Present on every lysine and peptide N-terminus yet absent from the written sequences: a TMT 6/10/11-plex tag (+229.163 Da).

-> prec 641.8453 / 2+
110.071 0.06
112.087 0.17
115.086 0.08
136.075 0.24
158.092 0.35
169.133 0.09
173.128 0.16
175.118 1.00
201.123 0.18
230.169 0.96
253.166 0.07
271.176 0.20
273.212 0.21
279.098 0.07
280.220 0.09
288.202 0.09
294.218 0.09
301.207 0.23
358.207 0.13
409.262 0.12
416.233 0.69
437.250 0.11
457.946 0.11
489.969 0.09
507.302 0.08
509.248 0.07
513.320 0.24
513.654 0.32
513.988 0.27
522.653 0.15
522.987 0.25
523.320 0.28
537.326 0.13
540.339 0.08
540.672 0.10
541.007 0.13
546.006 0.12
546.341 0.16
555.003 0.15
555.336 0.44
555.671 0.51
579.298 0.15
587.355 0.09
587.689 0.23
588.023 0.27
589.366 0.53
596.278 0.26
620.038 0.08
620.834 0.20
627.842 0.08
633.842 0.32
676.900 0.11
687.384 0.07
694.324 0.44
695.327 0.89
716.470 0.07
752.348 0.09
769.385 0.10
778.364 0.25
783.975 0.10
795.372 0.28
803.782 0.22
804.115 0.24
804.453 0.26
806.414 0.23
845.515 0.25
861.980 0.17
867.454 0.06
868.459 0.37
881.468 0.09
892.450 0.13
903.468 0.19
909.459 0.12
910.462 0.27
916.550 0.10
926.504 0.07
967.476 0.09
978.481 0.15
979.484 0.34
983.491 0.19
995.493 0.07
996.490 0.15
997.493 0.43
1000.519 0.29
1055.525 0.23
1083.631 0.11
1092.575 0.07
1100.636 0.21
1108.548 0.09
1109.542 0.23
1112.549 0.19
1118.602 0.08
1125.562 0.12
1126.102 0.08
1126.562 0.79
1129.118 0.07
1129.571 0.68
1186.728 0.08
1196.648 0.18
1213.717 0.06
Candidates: {"ADYDTLSLR": "99%"}
Precursor mass error: -0.6 ppm; Neutral mass: 1281.676 Da
Fragment ions:
y(1): 175.118
y(2): 288.202
y(5): 589.366
y(7): 867.454
b(1): 301.207
b(2): 416.233
b(3): 579.298
b(4): 694.324
b(5): 795.372
b(7): 995.493
y(1)-NH3: 158.092
y(2)-NH3: 271.176
y(3)-NH3: 358.207
a(1): 273.212
Imm-R-NH3: 112.087
Imm-Y: 136.075
cleaved tag: 230.169

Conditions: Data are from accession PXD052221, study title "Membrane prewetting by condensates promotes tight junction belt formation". The sample comes from Canis lupus familiaris. Conditions of this sample: strain: MDCK-II. The enzyme used for digestion was trypsin. Spectra from Orbitrap Fusion Lumos.